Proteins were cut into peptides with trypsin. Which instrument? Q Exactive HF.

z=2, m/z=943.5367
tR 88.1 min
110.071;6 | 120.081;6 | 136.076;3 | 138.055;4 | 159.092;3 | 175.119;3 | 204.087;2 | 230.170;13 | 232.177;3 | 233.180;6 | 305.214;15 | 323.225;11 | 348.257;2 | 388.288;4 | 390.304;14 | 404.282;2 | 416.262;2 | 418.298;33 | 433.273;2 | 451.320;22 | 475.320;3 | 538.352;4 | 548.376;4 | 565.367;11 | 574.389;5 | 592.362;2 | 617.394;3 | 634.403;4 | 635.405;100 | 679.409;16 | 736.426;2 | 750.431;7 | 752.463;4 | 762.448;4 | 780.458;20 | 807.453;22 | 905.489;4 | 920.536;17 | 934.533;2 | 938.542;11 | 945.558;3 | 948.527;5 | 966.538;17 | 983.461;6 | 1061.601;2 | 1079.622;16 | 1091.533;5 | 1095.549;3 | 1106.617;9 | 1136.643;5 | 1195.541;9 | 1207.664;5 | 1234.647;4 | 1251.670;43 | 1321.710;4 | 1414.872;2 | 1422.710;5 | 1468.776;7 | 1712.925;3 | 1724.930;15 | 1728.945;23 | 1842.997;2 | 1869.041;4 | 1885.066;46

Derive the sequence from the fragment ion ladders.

Charge 2+ and m/z 943.5367 put the neutral mass of the precursor at 1885.059 Da.

We read the y series from the C-terminus, starting from water plus a proton (19.018):
y1 451.320: +432.302 = K(+304.21)
y2 538.352: +87.032 = S
y3 635.405: +97.053 = P
y4 750.431: +115.026 = D
y5 807.453: +57.022 = G
y6 920.536: +113.083 = L/I
y7 1106.617: +186.081 = W
y8 1207.664: +101.047 = T
y9 1321.710: +114.046 = N
y10 1468.776: +147.066 = F
Going from the last y ion to the whole peptide (MH+): 417.29 = L/I with the terminal +304.21

b series (read from the N-terminus; start 1.007, a proton):
b1 418.298: +417.291 = L/I with the terminal +304.21
b2 565.367: +147.069 = F
b3 679.409: +114.042 = N
b4 780.458: +101.049 = T
b5 966.538: +186.080 = W
b6 1079.622: +113.084 = L/I
b7 1136.643: +57.021 = G
b8 1251.670: +115.027 = D
What remains between the final b ion and the whole peptide (MH+, less water)? 616.39 = a stretch of undetermined residues

The spectrum is assigned to (+304.21)-IFNTWLGDPSK(+304.21), calculated mass 1885.059 Da. These steps cannot tell L from I.

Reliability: 0.99
Fragment ions: 120.081 [immonium F] | 159.092 [immonium W] | 305.214 [intact tag] | 390.304 [a1+] | 418.298 [b1+] | 451.320 [y1+] | 538.352 [y2+] | 565.367 [b2+] | 617.394 [y3-H2O+] | 635.405 [y3+] | 679.409 [b3+] | 750.431 [y4+] | 752.463 [a4+] | 762.448 [b4-H2O+] | 780.458 [b4+] | 807.453 [y5+] | 920.536 [y6+] | 934.533 [p-H2O++] | 938.542 [a5+] | 948.527 [b5-H2O+] | 966.538 [b5+] | 1061.601 [b6-H2O+] | 1079.622 [b6+] | 1106.617 [y7+] | 1136.643 [b7+] | 1207.664 [y8+] | 1234.647 [b8-NH3+] | 1251.670 [b8+] | 1321.710 [y9+] | 1468.776 [y10+]